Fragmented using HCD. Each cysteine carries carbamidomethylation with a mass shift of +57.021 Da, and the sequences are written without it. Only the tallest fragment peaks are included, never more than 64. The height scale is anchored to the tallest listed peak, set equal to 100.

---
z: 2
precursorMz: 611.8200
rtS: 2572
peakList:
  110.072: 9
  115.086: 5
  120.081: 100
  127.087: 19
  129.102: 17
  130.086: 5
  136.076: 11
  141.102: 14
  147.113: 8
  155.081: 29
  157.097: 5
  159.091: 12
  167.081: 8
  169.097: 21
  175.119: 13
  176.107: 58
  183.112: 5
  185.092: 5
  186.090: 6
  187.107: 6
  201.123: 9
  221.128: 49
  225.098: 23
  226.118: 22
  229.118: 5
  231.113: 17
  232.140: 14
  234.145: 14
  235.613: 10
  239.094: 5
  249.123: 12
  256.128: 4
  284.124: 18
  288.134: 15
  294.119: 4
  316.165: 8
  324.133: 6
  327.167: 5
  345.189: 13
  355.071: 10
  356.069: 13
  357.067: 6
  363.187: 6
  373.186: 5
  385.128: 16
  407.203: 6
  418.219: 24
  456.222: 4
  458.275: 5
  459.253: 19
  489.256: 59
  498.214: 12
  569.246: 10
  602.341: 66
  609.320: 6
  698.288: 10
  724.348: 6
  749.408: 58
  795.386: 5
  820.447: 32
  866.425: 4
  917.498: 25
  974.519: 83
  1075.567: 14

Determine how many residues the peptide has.
11 residues in total.

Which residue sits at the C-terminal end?
It is arginine (R).

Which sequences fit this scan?
#1 FTGPAFLAWGR, very strong

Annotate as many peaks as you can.
Imm-F at 120.081 | GP-CO internal at 127.087 | PA-CO internal at 141.102 | GP internal at 155.081 | Imm-W at 159.091 | PA internal at 169.097 | y1 at 175.119 | a2 at 221.128 | GPA internal at 226.118 | b2-H2O at 231.113 | y2 at 232.140 | b2 at 249.123 | TGP internal at 256.128 | b3-H2O at 288.134 | PAF internal at 316.165 | TGPA internal at 327.167 | GPAF internal at 373.186 | y3 at 418.219 | b5-H2O at 456.222 | y8++ at 459.253 | y4 at 489.256 | y5 at 602.341 | y6 at 749.408 | y7 at 820.447 | y8 at 917.498 | y9 at 974.519 | y10 at 1075.567

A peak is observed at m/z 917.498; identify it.
The peak at m/z 917.498 belongs to y8, i.e. the last 8 residues (PAFLAWGR), charge 1+.

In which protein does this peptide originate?
Alpha-N-acetylglucosaminidase (NAGLU, P54802), residues 193 to 203.

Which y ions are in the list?
y1, y2, y3, y4, y5, y6, y7, y8, y9 and y10.

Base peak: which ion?
m/z 120.081, ion Imm-F, the immonium ion of phenylalanine.